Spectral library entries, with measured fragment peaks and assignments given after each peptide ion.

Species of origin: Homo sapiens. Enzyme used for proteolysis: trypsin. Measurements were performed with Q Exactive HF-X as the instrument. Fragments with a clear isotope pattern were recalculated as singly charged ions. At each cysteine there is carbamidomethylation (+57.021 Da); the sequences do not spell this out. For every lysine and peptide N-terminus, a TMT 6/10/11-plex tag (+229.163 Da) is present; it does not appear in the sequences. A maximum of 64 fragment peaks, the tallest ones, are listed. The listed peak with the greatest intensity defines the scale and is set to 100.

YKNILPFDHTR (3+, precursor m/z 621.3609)
101.07/5%
102.06/11%
110.07/44% [imm(H)]
112.09/5% [imm(R-NH3)]
120.08/6% [imm(F)]
136.08/5% [imm(Y)]
158.09/7% [y1-NH3]
173.15/6%
175.12/42% [y1]
186.15/6%
188.16/5%
201.12/8%
230.17/100% [whole tag]
239.11/6% [int(HT)]
248.18/7%
276.17/7% [y2]
313.24/4%
315.26/6%
343.26/9%
360.16/7% [int(PFD)]
365.24/4% [a1]
376.28/20%
393.23/7% [b1]
396.20/6% [y3-NH3]
403.72/4%
413.23/63% [y3]
430.29/4%
458.28/44%
488.82/5%
586.41/5%
593.35/9%
616.31/11%
709.42/5%
717.36/4%
750.49/6% [b2]
755.35/5% [y6-NH3]
772.38/31% [y6]
786.41/5%
792.49/7%
794.51/4%
807.44/14%
836.54/16% [a3]
864.54/55% [b3]
871.44/7%
885.46/7% [y7]
933.58/5%
935.59/6%
949.63/63% [a4]
977.62/41% [b4]
1040.59/5%
1046.72/4%
1062.71/11% [a5]
1084.66/10%
1090.71/35% [b5]
1197.71/21%
1241.79/24%
1292.72/5%
1449.85/23% [b8]
1547.81/5%
1686.93/5%
1704.95/23%
1707.96/12%
1862.07/28% [precursor]
2117.32/9%
ID confidence: 0.99